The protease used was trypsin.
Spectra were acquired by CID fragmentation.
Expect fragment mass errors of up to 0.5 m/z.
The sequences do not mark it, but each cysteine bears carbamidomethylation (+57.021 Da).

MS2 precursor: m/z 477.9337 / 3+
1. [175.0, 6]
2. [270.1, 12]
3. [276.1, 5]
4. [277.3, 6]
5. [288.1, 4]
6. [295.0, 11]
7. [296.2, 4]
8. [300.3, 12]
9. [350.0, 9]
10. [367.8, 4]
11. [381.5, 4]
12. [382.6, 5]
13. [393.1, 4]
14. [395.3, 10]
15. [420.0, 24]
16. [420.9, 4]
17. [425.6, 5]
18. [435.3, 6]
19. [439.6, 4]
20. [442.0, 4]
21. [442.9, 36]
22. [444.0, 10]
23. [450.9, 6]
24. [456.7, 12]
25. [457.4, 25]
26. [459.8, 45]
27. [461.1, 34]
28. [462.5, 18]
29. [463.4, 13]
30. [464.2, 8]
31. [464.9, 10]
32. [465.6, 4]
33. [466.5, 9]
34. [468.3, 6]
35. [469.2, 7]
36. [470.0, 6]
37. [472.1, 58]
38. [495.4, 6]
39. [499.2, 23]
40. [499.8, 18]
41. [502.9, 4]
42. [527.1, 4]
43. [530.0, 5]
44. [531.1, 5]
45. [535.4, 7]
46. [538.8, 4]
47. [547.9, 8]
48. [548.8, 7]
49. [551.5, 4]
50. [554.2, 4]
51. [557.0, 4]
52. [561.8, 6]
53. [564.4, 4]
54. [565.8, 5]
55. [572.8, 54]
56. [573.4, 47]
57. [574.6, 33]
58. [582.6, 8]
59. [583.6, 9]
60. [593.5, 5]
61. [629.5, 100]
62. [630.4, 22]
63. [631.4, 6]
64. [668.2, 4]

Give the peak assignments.
300.3 [y5^2], 350.0 [y6^2 +V], 442.9 [y7^2 +W], 499.2 [y8^2 +L], 572.8 [y9^2 +F], 288.1 [b3 +SSL], 435.3 [b4 +F], 270.1 [b3-H2O], 629.5 [y10^2 or b11^2], 472.1 [precursor-H2O^3]

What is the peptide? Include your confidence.
SSLFLWVRPNGR (confident, 99%)